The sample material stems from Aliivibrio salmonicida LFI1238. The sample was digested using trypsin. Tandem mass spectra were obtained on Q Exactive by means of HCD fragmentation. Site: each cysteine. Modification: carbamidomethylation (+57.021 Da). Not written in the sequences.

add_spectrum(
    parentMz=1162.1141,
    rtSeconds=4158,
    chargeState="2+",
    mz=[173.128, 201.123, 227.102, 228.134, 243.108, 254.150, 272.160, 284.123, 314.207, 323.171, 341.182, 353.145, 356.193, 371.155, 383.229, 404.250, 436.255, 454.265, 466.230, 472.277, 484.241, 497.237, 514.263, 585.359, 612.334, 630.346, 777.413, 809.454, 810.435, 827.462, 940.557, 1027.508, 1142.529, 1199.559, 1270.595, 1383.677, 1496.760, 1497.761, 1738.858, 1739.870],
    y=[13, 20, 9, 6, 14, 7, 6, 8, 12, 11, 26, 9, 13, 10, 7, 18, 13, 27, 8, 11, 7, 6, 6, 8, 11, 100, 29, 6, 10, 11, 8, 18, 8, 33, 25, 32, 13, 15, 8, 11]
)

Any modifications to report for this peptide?
No reportable modification.

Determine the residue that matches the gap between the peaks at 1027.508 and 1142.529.
The interval measures 115.021 and matches aspartate (D), residue mass 115.027.

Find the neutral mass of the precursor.
Result 2322.214 Da; calc: (m/z − 1.00728) × 2.

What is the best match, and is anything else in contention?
{"SLISALNQILAGDSYFPEGSIK": 0.99}

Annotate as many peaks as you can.
173.128 a2, 201.123 b2, 227.102 int(PE), 228.134 int(LN), 243.108 int(NQ), 254.150 int(ISA-H2O), 272.160 int(ISA), 284.123 int(PEG), 314.207 b3, 356.193 int(LNQ), 371.155 int(PEGS), 383.229 b4-H2O, 404.250 y4, 454.265 b5-H2O, 472.277 b5, 484.241 int(PEGSI), 585.359 b6, 612.334 y6-H2O, 630.346 y6, 777.413 y7, 809.454 b8-H2O, 810.435 b8-NH3, 827.462 b8, 1027.508 y9, 1142.529 y10, 1199.559 y11, 1270.595 y12, 1383.677 y13, 1496.760 y14, 1497.761 y14 iso1, 1738.858 y16, 1739.870 y16 iso1

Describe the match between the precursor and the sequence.
We calculate m/z 1162.1126, so the error is +1.3 ppm.

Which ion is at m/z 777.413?
The peak at m/z 777.413 belongs to y7, i.e. the last 7 residues (FPEGSIK), charge 1+.